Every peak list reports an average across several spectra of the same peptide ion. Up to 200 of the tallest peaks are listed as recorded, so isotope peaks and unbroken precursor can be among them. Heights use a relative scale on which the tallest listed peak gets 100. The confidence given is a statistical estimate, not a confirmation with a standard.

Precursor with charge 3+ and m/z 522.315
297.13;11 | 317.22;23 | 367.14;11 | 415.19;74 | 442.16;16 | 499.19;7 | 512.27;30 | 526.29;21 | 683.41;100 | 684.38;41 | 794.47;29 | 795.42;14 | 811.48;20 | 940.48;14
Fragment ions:
317.22 y3
683.41 y7
811.48 y8
940.48 y9
442.16 b8++
794.47 y8-NH3
526.29 a5
684.38 y7 M+1
795.42 y8-NH3 M+1
Potential peptides: {"IVDILAEQGIVPGIK": 0.90}
Modifications: none
Molecular formula: C72H125N17O21
Explained intensity: 68%
Bonds covered: 4 of 14

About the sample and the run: Taxon: Zea mays. Method used for fragmentation: HCD. Fragments were measured at unit resolution, so match them within 0.5 m/z.